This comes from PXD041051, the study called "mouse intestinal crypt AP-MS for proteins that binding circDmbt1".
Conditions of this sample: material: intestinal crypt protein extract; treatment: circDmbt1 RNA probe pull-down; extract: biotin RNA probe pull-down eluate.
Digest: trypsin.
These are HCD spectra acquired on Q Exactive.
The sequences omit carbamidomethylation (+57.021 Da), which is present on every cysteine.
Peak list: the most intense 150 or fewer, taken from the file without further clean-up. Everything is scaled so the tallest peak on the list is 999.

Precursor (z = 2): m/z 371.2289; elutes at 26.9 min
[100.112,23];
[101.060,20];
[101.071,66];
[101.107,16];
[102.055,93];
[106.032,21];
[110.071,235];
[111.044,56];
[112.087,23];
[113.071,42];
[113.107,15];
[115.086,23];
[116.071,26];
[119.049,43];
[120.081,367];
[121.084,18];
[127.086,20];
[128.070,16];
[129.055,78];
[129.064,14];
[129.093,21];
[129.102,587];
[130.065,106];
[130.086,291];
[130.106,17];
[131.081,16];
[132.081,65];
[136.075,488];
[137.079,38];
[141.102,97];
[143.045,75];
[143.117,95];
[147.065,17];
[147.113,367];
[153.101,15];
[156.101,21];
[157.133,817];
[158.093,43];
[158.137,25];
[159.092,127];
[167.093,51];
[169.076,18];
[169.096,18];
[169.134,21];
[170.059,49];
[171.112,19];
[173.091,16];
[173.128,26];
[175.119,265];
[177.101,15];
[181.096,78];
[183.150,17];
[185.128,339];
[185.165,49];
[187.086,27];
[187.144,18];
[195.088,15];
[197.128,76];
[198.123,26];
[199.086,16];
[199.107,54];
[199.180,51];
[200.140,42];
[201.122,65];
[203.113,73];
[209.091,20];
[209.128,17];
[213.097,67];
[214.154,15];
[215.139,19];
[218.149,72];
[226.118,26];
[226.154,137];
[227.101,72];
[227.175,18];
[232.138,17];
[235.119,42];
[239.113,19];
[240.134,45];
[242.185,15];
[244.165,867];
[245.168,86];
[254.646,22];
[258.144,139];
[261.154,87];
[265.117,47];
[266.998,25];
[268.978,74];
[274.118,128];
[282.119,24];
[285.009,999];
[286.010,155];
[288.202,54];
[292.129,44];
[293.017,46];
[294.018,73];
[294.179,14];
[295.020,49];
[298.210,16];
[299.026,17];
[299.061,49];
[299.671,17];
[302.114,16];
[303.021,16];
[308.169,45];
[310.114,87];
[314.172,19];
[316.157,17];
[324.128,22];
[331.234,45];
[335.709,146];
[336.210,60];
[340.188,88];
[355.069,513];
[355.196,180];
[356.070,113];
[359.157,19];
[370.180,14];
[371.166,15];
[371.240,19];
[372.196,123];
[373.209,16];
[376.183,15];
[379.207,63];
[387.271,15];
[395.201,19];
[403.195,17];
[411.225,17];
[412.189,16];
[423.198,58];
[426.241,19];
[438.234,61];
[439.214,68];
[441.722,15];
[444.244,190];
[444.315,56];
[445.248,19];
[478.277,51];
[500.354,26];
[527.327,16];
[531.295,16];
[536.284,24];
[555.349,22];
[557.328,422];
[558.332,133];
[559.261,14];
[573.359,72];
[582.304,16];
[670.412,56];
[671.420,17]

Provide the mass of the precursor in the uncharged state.
The m/z less the proton mass (1.00728), all multiplied by 2, is 740.443 Da.

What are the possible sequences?
1. ALLAEPK - good

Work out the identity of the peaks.
* 101.107 = immonium K
* 102.055 = immonium E
* 129.102 = y1-H2O
* 130.086 = y1-NH3
* 130.106 = y1-H2O isotope
* 147.113 = y1
* 157.133 = a2
* 158.137 = a2 isotope
* 185.128 = b2
* 226.154 = y2-H2O
* 244.165 = y2
* 245.168 = y2 isotope
* 298.210 = b3
* 314.172 = int. LAE
* 335.709 = y6++
* 336.210 = y6++ isotope
* 355.196 = y3-H2O
* 373.209 = y3
* 411.225 = int. LAEP
* 444.244 = y4
* 445.248 = y4 isotope
* 557.328 = y5
* 558.332 = y5 isotope
* 670.412 = y6
* 671.420 = y6 isotope